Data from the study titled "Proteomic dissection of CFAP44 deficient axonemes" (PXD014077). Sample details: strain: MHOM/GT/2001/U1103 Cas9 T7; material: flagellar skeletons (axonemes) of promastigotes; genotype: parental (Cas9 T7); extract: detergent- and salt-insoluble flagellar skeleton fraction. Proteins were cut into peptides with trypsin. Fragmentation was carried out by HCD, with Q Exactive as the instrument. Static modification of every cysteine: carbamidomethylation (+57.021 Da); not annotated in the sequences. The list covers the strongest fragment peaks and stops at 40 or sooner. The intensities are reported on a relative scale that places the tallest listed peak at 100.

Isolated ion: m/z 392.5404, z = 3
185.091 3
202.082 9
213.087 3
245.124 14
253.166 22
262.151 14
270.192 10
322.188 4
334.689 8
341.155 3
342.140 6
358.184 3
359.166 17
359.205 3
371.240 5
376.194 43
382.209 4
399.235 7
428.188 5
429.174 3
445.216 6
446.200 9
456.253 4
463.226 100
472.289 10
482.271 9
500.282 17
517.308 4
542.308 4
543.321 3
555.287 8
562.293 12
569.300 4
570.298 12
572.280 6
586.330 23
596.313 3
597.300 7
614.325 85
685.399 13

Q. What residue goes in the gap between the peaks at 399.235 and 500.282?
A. The spacing comes out at 101.047. That corresponds to threonine (T), residue mass 101.048.

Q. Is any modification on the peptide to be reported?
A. Modifications to report: none.

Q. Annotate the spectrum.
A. 202.082 is internal SN | 245.124 is y2-17 | 253.166 is b2-17 | 262.151 is y2 | 270.192 is b2 | 358.184 is y3-18 | 359.166 is y3-17 | 371.240 is a3 | 376.194 is y3 | 382.209 is b3-17 | 399.235 is b3 | 445.216 is y4-18 | 446.200 is y4-17 | 463.226 is y4 | 472.289 is a4 | 482.271 is b4-18 | 500.282 is b4 | 562.293 is y5 | 586.330 is a5 | 596.313 is b5-18 | 597.300 is b5-17 | 614.325 is b5

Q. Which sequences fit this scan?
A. LRETNVSNSR, probability 90%

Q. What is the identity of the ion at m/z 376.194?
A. m/z 376.194 = y3; the last 3 residues (NSR), charge 1+.